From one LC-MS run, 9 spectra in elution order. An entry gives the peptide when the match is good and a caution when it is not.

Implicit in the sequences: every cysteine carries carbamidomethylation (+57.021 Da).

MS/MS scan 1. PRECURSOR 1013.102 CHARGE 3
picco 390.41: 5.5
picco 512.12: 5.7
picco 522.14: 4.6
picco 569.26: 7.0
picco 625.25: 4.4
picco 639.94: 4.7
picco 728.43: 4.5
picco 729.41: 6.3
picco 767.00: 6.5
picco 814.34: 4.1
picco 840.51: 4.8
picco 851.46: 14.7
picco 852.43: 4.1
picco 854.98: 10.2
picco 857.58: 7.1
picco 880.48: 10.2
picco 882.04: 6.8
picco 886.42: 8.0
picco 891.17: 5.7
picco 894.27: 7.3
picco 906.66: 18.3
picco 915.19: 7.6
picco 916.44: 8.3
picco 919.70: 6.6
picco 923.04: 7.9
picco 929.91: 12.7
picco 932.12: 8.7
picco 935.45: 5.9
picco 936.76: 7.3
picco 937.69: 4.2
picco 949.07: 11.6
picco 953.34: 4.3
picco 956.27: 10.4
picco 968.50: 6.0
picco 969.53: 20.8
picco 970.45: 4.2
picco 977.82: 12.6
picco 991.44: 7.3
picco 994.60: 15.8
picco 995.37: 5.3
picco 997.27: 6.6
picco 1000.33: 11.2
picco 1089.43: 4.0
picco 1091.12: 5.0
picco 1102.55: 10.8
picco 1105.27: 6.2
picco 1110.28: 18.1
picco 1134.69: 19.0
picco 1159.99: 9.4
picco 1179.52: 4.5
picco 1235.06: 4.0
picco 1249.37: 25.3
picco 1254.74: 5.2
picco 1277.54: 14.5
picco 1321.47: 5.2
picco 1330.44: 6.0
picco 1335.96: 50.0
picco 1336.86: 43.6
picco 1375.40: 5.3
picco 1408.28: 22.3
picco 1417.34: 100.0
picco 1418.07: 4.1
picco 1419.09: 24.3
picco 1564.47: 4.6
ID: VVTPPQPHGDADEGKKGLDGEDDDDEDAD as its M+1 isotope
Est. probability: 60%
Next best: something else (40%)
Explained peaks: 891.17 = y8-H2O; 906.66 = b26+++; 969.53 = y18++; 1000.33 = b20++; 1091.12 = y21++; 1179.52 = b23++

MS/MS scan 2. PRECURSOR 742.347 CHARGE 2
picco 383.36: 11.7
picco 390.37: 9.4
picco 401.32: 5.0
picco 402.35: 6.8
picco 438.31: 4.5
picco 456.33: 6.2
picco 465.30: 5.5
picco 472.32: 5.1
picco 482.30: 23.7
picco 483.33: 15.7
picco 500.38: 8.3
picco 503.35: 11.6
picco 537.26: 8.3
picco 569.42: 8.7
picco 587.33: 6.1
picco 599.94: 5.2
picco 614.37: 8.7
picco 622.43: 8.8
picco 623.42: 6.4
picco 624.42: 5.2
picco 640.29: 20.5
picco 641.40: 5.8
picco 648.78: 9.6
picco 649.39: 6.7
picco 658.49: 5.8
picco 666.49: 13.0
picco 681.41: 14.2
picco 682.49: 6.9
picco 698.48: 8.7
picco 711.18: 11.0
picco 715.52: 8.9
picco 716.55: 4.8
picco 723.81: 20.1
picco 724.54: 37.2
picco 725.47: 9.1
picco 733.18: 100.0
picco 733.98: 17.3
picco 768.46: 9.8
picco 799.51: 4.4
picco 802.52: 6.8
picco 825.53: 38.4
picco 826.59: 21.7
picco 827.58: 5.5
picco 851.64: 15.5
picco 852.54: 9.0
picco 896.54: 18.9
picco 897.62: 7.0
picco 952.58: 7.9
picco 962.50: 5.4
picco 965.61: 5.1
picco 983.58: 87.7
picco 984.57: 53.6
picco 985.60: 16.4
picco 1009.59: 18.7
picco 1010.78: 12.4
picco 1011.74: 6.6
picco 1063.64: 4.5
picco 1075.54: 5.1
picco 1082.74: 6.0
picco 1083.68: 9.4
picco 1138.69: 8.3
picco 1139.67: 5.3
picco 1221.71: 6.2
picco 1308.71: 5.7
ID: ADGTEGTGQYTQVR as its M+1 isotope
Est. probability: 99%
Formula: C60H95N19O25 | Intensity explained: 28% | Bond coverage: 7 of 13
Explained peaks: 402.35 = y3; 456.33 = b5-H2O; 503.35 = y4; 614.37 = b7-H2O; 666.49 = y5; 733.18 = parent-H2O++; 799.51 = b9-H2O; 851.64 = y7; 852.54 = y7 M+1; 962.50 = b10-H2O; 1009.59 = y9; 1010.78 = y9 M+1; 1063.64 = b11-H2O; 1138.69 = y10; 1139.67 = y10 M+1; 1221.71 = y11-H2O; 1308.71 = b13

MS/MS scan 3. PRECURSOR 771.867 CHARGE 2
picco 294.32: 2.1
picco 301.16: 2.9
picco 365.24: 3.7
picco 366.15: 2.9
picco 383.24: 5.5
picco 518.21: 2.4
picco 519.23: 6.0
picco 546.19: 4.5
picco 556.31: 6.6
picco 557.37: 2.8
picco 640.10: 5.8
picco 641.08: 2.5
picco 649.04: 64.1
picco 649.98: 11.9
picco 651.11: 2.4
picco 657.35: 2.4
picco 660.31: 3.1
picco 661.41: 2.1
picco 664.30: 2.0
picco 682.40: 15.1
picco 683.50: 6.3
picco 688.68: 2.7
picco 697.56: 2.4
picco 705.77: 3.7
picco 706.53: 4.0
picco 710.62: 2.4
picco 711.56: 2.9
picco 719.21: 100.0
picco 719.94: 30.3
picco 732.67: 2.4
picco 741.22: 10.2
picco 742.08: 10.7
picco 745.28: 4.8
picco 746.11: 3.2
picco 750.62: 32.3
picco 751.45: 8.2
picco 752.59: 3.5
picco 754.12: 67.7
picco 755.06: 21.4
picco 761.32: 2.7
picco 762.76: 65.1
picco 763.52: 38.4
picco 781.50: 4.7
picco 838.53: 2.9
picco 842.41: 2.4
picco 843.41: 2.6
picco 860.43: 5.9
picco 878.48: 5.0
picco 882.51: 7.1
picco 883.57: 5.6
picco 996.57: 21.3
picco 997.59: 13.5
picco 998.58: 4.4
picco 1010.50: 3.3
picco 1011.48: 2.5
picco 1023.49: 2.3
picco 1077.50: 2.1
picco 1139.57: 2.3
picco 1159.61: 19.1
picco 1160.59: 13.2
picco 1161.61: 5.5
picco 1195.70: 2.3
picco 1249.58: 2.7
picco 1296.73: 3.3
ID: MNHYNTVYTAATR as its M+1 isotope
Est. probability: 99%
Formula: C66H100N20O21S | Intensity explained: 40% | Bond coverage: 8 of 12
Explained peaks: 365.24 = b3-H2O; 383.24 = b3; 518.21 = a4; 519.23 = y5; 546.19 = b4; 649.04 = y11++; 660.31 = b5; 664.30 = y6-H2O; 682.40 = y6; 683.50 = y6 M+1; 761.32 = b6; 762.76 = parent-H2O++; 781.50 = y7; 842.41 = b7-H2O; 843.41 = b7-NH3; 860.43 = b7; 882.51 = y8; 996.57 = y9; 997.59 = y9 M+1; 1023.49 = b8; 1159.61 = y10; 1160.59 = y10 M+1; 1195.70 = b10; 1249.58 = b11-NH3; 1296.73 = y11

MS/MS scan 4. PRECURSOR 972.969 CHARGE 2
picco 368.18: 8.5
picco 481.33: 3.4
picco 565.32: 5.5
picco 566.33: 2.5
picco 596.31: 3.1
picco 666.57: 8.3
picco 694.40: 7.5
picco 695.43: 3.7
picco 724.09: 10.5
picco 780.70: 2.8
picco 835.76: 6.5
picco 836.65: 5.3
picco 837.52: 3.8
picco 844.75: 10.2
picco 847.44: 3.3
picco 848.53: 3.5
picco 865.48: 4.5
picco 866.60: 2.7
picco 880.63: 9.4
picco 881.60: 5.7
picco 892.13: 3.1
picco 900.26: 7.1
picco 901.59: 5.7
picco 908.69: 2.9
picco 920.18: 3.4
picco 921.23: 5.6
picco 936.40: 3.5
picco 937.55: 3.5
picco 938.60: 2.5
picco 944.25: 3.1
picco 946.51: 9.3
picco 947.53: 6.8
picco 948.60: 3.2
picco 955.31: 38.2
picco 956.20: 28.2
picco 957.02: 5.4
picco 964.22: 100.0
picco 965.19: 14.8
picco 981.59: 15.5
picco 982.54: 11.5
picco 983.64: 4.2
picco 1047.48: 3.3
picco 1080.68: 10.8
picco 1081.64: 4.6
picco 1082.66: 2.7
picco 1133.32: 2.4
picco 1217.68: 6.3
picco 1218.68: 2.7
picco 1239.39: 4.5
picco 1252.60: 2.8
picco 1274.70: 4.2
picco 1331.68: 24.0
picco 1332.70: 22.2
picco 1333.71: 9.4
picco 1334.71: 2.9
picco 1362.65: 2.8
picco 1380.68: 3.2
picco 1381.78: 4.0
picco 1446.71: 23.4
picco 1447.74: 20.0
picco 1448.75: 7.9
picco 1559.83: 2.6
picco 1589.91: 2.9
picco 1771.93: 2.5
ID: EQQLN[Deamidated]GGHVTWEQVYR
Est. probability: 98%
Formula: C85H125N25O28 | Intensity explained: 65% | Bond coverage: 12 of 15
Explained peaks: 368.18 = b3-H2O; 481.33 = b4-H2O; 565.32 = y4; 566.33 = y4 M+1; 596.31 = b5-H2O; 666.57 = y11++; 694.40 = y5; 695.43 = y5 M+1; 724.09 = y12++; 844.75 = y14++; 847.44 = b8-H2O; 848.53 = b8-NH3; 865.48 = b8; 866.60 = b8 M+1; 880.63 = y6; 881.60 = y6 M+1; 908.69 = y15++; 946.51 = b9-H2O; 964.22 = parent-H2O++; 981.59 = y7; 982.54 = y7 M+1; 1047.48 = b10-H2O; 1080.68 = y8; 1081.64 = y8 M+1; 1217.68 = y9; 1218.68 = y9 M+1; 1274.70 = y10; 1331.68 = y11; 1332.70 = y11 M+1; 1362.65 = b12-H2O; 1380.68 = b12; 1446.71 = y12; 1447.74 = y12 M+1; 1559.83 = y13; 1589.91 = b14-H2O

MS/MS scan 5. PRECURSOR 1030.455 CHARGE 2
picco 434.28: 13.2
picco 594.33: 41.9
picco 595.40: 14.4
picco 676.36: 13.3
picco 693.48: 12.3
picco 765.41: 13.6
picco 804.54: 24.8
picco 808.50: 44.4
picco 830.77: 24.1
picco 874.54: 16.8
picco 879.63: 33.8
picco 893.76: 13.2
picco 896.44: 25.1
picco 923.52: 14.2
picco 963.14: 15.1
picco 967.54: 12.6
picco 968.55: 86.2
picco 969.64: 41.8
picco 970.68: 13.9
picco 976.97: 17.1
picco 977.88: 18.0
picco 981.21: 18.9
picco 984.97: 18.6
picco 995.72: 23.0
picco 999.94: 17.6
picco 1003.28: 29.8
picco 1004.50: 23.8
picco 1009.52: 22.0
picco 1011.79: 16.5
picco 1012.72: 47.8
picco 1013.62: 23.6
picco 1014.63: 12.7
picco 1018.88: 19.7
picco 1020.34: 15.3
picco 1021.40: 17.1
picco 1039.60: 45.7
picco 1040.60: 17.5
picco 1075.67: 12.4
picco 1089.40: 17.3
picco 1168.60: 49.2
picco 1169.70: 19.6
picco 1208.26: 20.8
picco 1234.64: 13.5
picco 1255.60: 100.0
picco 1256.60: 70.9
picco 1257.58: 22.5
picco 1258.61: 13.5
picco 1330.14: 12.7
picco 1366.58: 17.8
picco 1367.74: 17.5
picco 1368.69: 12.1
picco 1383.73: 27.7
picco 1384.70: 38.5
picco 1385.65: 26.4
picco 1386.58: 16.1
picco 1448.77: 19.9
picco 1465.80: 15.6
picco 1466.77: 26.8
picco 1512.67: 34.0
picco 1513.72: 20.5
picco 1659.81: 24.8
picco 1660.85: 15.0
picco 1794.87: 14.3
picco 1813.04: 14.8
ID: VDSVFQQ[Deamidated]SEACDVCSVTK
Est. probability: 75%
Next best: VDSVFQ[Deamidated]QSEACDVCSVTK (10%); something else (15%)
Explained peaks (top candidate): 434.28 = y4; 594.33 = y5; 595.40 = y5 M+1; 676.36 = b6; 693.48 = y6; 808.50 = y7; 874.54 = b8-H2O; 923.52 = y16++; 968.55 = y8; 969.64 = y8 M+1; 981.21 = y17++; 1039.60 = y9; 1040.60 = y9 M+1; 1168.60 = y10; 1169.70 = y10 M+1; 1234.64 = b11-H2O; 1255.60 = y11; 1256.60 = y11 M+1; 1384.70 = y12; 1385.65 = y12 M+1; 1448.77 = b13-H2O; 1466.77 = b13; 1512.67 = y13; 1513.72 = y13 M+1; 1659.81 = y14; 1660.85 = y14 M+1; 1794.87 = b16-H2O

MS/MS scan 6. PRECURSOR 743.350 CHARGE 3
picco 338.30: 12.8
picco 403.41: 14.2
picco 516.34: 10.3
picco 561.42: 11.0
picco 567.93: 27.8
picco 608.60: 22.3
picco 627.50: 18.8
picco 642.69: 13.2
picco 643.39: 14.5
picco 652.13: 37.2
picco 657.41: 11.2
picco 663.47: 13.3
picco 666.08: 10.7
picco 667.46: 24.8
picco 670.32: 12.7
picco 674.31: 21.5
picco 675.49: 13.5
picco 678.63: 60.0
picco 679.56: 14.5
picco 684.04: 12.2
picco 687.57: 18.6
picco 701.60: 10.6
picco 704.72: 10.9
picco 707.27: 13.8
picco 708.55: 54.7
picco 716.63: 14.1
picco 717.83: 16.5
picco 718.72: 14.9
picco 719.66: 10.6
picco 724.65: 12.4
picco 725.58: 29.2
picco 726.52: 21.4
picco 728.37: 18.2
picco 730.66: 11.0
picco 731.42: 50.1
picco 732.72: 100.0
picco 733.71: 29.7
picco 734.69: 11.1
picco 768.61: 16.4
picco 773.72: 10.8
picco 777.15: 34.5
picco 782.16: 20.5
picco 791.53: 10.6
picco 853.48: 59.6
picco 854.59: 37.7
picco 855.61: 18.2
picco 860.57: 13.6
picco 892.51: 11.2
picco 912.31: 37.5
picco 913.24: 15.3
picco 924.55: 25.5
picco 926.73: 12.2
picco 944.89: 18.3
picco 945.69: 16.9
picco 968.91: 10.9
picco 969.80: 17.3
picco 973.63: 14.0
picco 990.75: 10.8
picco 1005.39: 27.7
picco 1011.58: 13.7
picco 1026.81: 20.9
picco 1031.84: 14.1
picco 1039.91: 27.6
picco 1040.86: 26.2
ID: VFEANLADLNQSAGEEEAYR as its M+2 isotope
Est. probability: 55%
Next best: VFEANLADLN[Deamidated]QSAGEEEAYR as its M+1 isotope (35%); VFEANLADLNQ[Deamidated]SAGEEEAYR as its M+1 isotope (5%)
Explained peaks (top candidate): 338.30 = y2; 561.42 = b5; 608.60 = b11++; 627.50 = y11++; 652.13 = b12++; 657.41 = b6-NH3; 667.46 = y5; 674.31 = b6; 678.63 = b13-H2O++; 684.04 = y12++; 687.57 = b13++; 777.15 = y14++; 853.48 = y7; 854.59 = y7 M+1; 860.57 = b8; 924.55 = y8; 973.63 = b9; 990.75 = y18++; 1011.58 = y9; 1026.81 = b19++

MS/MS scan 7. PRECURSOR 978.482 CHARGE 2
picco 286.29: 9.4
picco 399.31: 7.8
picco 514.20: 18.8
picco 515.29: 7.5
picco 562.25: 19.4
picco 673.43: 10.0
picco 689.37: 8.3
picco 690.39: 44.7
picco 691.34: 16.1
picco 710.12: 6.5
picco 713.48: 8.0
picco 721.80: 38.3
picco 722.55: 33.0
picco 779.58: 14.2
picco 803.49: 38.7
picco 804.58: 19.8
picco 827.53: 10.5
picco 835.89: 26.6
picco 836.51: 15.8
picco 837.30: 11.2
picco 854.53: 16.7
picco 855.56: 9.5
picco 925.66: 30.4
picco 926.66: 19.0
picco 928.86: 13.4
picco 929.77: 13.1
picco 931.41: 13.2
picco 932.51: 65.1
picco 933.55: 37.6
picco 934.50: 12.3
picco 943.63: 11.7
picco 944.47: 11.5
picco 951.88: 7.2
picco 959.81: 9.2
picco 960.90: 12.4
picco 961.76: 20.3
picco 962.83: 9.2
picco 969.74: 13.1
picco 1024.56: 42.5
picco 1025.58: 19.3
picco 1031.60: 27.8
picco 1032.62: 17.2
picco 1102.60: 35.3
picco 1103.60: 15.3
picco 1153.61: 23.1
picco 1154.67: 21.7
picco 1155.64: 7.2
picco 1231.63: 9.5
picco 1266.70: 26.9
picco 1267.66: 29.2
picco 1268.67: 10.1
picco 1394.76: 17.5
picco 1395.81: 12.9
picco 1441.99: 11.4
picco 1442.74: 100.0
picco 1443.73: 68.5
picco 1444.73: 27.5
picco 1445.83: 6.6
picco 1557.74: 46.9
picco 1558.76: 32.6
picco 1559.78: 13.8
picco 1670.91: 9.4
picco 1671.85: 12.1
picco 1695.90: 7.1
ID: VWLDPNEAVEIQN[Deamidated]ANSR
Est. probability: 50%
Next best: VWLDPNEAVEIQNAN[Deamidated]SR (45%)
Explained peaks (top candidate): 286.29 = b2; 399.31 = b3; 514.20 = b4; 515.29 = b4 M+1; 562.25 = y5; 673.43 = y12++ or y6-NH3; 690.39 = y6; 691.34 = y6 M+1; 721.80 = y13++; 779.58 = y14++; 803.49 = y7; 804.58 = y7 M+1; 835.89 = y15++; 854.53 = b7; 855.56 = b7 M+1; 925.66 = b8; 926.66 = b8 M+1; 932.51 = y8; 933.55 = y8 M+1; 969.74 = parent-H2O++; 1024.56 = b9; 1025.58 = b9 M+1; 1031.60 = y9; 1032.62 = y9 M+1; 1102.60 = y10; 1103.60 = y10 M+1; 1153.61 = b10; 1231.63 = y11; 1266.70 = b11; 1394.76 = b12; 1395.81 = b12 M+1; 1442.74 = y13; 1443.73 = y13 M+1; 1557.74 = y14; 1558.76 = y14 M+1; 1670.91 = y15; 1671.85 = y15 M+1

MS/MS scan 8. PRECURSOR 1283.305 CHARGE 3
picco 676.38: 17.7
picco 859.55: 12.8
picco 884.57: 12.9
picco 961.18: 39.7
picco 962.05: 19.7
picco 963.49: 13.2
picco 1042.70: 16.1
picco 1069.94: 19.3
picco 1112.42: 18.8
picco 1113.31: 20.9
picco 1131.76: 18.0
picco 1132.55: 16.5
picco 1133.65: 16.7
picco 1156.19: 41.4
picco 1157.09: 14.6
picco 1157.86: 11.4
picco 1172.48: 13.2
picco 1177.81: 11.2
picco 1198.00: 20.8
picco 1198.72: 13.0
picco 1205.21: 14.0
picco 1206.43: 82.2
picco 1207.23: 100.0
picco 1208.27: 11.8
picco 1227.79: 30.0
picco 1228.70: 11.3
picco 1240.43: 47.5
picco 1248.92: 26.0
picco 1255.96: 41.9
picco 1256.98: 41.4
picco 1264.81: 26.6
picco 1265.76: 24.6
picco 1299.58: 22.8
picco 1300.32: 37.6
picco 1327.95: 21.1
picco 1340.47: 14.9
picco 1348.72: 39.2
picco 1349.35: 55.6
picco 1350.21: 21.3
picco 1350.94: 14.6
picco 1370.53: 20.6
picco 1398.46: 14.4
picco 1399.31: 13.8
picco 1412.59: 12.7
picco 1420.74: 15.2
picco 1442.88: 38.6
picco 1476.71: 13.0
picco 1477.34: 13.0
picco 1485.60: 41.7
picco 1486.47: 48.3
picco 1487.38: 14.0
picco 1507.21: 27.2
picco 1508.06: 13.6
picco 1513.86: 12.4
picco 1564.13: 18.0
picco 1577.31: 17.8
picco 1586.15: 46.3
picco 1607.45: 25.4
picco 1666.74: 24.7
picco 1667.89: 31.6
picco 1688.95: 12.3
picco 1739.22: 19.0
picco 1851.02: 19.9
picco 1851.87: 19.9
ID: no confident match

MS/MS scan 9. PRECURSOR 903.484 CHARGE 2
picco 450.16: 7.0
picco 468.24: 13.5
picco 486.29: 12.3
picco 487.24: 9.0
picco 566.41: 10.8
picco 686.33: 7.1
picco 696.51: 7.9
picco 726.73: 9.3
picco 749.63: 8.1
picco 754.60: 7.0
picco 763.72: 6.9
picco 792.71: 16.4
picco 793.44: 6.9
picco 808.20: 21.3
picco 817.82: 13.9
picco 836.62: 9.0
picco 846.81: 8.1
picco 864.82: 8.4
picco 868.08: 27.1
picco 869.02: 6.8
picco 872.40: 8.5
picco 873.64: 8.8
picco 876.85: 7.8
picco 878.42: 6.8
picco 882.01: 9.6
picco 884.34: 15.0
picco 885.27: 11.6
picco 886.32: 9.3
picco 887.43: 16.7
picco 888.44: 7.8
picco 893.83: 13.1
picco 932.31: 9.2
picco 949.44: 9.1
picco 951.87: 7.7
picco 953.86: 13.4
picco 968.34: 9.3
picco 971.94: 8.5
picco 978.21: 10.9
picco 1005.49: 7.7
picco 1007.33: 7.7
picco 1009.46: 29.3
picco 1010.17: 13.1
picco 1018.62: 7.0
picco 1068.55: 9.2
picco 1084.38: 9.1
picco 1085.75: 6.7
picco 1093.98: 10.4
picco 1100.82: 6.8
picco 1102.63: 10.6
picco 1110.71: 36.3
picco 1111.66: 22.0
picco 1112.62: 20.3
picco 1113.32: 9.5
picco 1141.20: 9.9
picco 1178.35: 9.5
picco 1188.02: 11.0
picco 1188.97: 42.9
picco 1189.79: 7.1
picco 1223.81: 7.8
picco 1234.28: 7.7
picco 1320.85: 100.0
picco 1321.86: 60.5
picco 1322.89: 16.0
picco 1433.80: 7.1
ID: N[Deamidated]GPSEPLPDVITVIEPK
Est. probability: 65%
Next best: something else (35%)
Explained peaks: 468.24 = b5-H2O; 486.29 = b5 or y4; 566.41 = b6-NH3; 686.33 = y6; 696.51 = b7; 793.44 = b8; 1102.63 = b11-H2O; 1110.71 = y10; 1111.66 = y10 M+1; 1223.81 = y11; 1320.85 = y12; 1321.86 = y12 M+1; 1433.80 = b14

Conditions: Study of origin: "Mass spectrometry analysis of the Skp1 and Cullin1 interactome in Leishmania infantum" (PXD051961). The specimen is from Leishmania infantum. Promastigote NP-40 lysates (20 mg protein) immunoprecipitated with anti-myc beads, on-bead trypsin digestion, C18 StageTip desalting; EASY-nLC PicoFrit C18 65 min gradient, Orbitrap Velos DDA top20 CID; Proteome Discoverer/Sequest. The sample: material: promastigote cells; genotype: 3xmyc-mCherry::CUL1 tagged; treatment: anti-myc pull-down, bait CUL1; extract: anti-myc immunoprecipitate, on-bead tryptic digest. The digesting enzyme was trypsin. How were the spectra acquired? On LTQ Orbitrap Velos, using CID. Low-resolution MS/MS; allow 0.5 m/z on fragment masses.